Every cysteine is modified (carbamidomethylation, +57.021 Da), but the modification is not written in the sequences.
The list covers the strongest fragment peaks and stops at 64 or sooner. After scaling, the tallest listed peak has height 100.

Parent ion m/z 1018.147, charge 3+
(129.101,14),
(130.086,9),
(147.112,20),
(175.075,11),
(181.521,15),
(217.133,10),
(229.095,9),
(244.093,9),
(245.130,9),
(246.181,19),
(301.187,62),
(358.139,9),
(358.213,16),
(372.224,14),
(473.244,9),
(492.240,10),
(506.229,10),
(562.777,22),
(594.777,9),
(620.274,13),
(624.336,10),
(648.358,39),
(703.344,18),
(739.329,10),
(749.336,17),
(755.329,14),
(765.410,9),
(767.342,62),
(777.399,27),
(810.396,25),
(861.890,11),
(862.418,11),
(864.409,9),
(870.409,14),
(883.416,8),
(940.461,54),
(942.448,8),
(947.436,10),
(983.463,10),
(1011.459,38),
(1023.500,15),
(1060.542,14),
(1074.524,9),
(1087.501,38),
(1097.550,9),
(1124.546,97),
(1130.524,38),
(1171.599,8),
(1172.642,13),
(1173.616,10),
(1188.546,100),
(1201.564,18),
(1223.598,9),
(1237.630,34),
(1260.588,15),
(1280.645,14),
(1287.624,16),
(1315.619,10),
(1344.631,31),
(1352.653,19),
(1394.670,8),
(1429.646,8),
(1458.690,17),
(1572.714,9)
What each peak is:
  1188.546 y10
  1124.546 b10
  767.342 b7
  940.461 y8
  648.358 y6
  1011.459 b9
  1087.501 y9
  1237.630 b11
  1344.631 y12
  777.399 y7
  562.777 b10(2+)
  147.112 y1
  1352.653 b12
  246.181 y2
  703.344 b7-CH4SO
  1458.690 y13
  749.336 b7-H2O
  358.213 internal PFL
  1287.624 y11
  1023.500 y9-CH4SO
  1280.645 y12-CH4SO
  1060.542 b10-CH4SO
  129.101 y1-H2O
  620.274 b6
  217.133 internal FP-CO
  506.229 b9(2+)
  983.463 b18(2+)
  130.086 y1-NH3
  1572.714 y14
  594.777 y10(2+)
  244.093 internal DQ
  473.244 b5
  245.130 internal FP
  229.095 internal NN
  883.416 b16(2+)
Possible sequences:
  TGGKEM[Oxidation]FPFLIDQNNGVTM[Oxidation]YESSDIVK, probability 99%
Chemical formula: C133H206N32O46S2
Matched intensity: 68%
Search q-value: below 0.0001
Observed mass: 3051.419 Da

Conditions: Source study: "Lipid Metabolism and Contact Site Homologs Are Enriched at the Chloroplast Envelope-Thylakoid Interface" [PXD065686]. The biological source of the sample is Lathyrus oleraceus. Conditions of this sample: material: chloroplast membrane fraction; extract: sucrose gradient membrane fraction, in-gel tryptic digest. The digest was prepared with trypsin. MS instrument: Orbitrap Eclipse.